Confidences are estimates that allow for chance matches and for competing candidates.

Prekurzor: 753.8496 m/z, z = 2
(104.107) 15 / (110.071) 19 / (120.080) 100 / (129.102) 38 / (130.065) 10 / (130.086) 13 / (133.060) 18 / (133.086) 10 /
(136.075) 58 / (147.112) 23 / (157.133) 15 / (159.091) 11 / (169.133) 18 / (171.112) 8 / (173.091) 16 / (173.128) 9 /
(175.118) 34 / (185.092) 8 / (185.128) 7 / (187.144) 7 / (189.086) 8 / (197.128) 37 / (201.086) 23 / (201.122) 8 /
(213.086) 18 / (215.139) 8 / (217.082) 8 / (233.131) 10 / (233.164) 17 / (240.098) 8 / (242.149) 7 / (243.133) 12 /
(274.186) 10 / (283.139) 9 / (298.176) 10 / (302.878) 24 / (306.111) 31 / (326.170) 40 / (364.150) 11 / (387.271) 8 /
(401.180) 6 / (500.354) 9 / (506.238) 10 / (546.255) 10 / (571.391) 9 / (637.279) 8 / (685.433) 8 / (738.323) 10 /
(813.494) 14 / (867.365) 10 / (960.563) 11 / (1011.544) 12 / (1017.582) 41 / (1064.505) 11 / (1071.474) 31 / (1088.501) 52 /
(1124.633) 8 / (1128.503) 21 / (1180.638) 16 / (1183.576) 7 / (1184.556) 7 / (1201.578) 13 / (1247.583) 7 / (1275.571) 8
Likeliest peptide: TGM[Oxidation]LPANYIEFVN with a sodium ion in place of a proton (+21.982 Da); the site is not settled (0.40); or anything else (0.60)
Fragment matches: 133.060 is y1 | 1088.501 is y9 | 1201.578 is y10 | 306.111 is b3 | 1128.503 is b10 | 1275.571 is b11 | 1071.474 is y9-NH3 | 1183.576 is y10-H2O | 1184.556 is y10-NH3 | 401.180 is b4-H2O | 1064.505 is b10-CH4SO | 283.139 is internal PAN | 120.080 is imm. F | 136.075 is imm. Y

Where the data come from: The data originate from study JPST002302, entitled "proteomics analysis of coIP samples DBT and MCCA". Derived from Mus musculus. enzyme=trypsin. For these measurements the instrument was Q Exactive and fragmentation was done by HCD.